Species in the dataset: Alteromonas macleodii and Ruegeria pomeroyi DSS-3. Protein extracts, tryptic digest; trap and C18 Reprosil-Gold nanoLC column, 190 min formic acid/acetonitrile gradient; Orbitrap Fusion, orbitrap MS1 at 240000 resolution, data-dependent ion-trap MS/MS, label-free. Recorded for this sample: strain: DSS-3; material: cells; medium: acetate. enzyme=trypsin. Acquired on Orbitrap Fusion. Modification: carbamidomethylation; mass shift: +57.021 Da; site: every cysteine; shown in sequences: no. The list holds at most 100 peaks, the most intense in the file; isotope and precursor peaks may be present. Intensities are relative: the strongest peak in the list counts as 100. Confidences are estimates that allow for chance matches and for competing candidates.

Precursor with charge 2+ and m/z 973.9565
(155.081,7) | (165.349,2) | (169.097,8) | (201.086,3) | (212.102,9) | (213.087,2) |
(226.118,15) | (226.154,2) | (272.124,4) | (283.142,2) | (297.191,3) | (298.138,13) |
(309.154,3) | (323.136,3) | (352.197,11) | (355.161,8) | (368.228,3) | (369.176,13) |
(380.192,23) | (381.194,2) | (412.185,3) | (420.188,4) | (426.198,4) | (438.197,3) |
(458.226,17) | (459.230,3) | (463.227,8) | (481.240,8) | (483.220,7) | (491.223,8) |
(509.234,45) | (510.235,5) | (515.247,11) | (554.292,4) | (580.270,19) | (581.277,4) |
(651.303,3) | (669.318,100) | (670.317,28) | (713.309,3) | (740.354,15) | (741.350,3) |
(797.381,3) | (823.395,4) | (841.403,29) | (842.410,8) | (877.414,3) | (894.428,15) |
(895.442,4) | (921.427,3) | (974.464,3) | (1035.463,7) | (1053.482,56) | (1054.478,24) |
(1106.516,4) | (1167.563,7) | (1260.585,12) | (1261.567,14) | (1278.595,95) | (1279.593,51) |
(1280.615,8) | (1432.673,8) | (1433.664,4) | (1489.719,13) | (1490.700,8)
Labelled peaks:
- 669.32: y8
- 1278.60: b13
- 1053.48: b11
- 1279.59: b13 M+1
- 509.23: PGGPAE internal
- 841.40: b9
- 670.32: y8 M+1
- 1054.48: b11 M+1
- 380.19: PQPG internal
- 458.23: y5
- 740.35: b8
- 226.12: PQ internal
- 894.43: y10
- 1261.57: b13-NH3
- 298.14: PAE internal
- 369.18: PAEA internal
- 1260.59: b13-H2O
- 515.25: y6
- 212.10: PGG internal
- 169.10: PA internal
- 842.41: b9 M+1
- 1432.67: b15
- 355.16: GPAE internal
- 1035.46: b11-H2O
- 483.22: PAAGEG internal
- 155.08: PG internal
- 510.24: PGGPAE internal M+1
- 554.29: b6
- 1433.66: b15 M+1
- 426.20: PAAGE internal
- 1106.52: y12
- 823.40: b9-H2O
- 272.12: y3-H2O
- 459.23: y5 M+1
- 651.30: y8-H2O
- 201.09: AE internal
- 921.43: b10-NH3
- 309.15: PGGP internal
- 368.23: b4
- 438.20: PDPQ internal
- 797.38: y9
- 297.19: b3
- 226.15: b2
- 381.19: PQPG internal M+1
- 283.14: QPG internal
- 213.09: PD internal
Assignment: KPAAGEGETPDPQPGGPAEAA
Est. probability: 99%
Mods: none
Theoretical neutral mass: 1945.9017 Da
Matched intensity: 85%
Cleavages seen: 11 of 20
From protein: DUF4167 domain-containing protein (SPO2459, Q5LQM9)
Termini: one end was not made by the enzyme